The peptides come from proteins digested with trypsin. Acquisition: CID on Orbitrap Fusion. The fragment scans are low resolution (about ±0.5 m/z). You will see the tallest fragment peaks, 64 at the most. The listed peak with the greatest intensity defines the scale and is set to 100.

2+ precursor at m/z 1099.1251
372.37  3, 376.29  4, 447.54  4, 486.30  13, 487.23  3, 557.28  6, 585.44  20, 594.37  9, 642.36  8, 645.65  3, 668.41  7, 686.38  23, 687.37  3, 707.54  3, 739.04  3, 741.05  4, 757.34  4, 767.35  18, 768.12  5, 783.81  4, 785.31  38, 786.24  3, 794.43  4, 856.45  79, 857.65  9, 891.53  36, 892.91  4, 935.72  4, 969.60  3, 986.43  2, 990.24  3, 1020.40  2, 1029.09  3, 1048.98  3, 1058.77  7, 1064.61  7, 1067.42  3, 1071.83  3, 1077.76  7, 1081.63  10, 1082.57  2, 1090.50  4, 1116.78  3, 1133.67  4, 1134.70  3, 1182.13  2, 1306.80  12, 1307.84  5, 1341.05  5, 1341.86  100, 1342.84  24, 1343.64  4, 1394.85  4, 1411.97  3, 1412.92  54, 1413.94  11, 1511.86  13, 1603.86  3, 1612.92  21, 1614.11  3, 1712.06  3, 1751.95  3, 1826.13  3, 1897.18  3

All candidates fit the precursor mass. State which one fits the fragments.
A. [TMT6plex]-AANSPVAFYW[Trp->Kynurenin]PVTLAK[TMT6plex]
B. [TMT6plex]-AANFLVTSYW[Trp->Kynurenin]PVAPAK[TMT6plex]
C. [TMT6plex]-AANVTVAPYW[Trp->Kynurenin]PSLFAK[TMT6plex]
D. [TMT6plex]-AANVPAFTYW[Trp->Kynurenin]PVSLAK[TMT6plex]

C
Matched b and y ion counts: 10 for A, 8 for B, 23 for C and 10 for D.

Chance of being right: 0.90
Labelled peaks: 372.37 is b_2; 376.29 is y_1; 486.30 is b_3; 487.23 is b_3 13C; 557.28 is a_4; 585.44 is b_4; 594.37 is y_3; 668.41 is b_5-H2O; 686.38 is b_5; 687.37 is b_5 13C; 707.54 is y_4; 767.35 is b_6-H2O; 785.31 is b_6; 786.24 is b_6 13C; 794.43 is y_5; 856.45 is b_7; 891.53 is y_6; 1064.61 is y_7-NH3; 1081.63 is y_7; 1082.57 is y_7 13C; 1116.78 is b_9; 1306.80 is b_10; 1307.84 is b_10 13C; 1341.86 is y_9; 1342.84 is y_9 13C; 1394.85 is y_10-H2O; 1412.92 is y_10; 1413.94 is y_10 13C; 1511.86 is y_11; 1603.86 is b_13; 1612.92 is y_12; 1614.11 is y_12 13C; 1712.06 is y_13; 1826.13 is y_14; 1897.18 is y_15